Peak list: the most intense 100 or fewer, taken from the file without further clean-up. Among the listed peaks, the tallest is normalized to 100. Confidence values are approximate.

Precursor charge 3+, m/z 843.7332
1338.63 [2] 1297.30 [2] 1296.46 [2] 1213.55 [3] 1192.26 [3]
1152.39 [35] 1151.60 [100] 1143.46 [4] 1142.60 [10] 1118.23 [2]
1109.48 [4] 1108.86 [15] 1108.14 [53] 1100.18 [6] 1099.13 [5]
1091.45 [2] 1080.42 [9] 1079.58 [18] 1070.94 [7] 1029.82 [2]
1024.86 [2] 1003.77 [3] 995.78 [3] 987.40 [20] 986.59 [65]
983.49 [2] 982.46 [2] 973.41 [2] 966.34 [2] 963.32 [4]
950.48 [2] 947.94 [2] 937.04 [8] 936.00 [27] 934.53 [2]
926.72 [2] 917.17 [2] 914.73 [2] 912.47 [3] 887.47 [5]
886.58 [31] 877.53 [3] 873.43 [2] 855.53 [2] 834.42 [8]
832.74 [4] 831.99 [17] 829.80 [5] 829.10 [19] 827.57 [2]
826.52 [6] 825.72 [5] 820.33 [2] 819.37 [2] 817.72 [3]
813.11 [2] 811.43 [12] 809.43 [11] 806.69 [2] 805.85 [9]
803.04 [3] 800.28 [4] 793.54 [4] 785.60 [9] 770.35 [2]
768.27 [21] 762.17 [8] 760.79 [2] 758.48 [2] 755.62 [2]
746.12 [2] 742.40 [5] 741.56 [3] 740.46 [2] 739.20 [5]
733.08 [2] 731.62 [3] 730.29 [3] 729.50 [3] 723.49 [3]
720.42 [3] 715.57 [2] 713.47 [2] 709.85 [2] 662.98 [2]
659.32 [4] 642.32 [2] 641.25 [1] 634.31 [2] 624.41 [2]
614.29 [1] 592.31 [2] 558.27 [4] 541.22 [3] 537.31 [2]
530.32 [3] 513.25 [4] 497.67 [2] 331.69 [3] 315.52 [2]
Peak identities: b5-NH3 = 541.22, b5 = 558.27, b6 = 659.32, y13^2 = 713.47, b15^2 or y22^3 = 768.27, y15^2 = 785.60, y23^3 = 805.85, y16^2 = 829.10, b8 = 873.43, y17^2 or b17^2 = 886.58, y18^2 = 936.00, y19^2 = 986.59, y20^2 = 1079.58, y21^2 = 1108.14, y22-H2O^2 = 1142.60, y22^2 = 1151.60
Peptide: NLSGWTVDSSGTGSWHVGSPADRR (confident)
Mods: none; Formula: C107H161N35O37; Theoretical neutral mass: 2528.1793 Da; Error: -0.6 ppm; Intensity explained: 52%; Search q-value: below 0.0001; Source protein: Phosphotyrosine protein phosphatase I domain-containing protein (BEMITA_LOCUS12598, A0A9P0F8K4); Organism: Bemisia tabaci; Order not shown by the fragments: V7-D8, S10-G11, T12-R24

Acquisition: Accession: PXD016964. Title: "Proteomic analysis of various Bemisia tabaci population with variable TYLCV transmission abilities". organism=Bemisia tabaci. The sample: material: whole adult insects; medium: cotton seedlings. Protein cleavage by trypsin. Instrument | LTQ Orbitrap Velos. Fragment masses are of low resolution, good to about 0.5 m/z.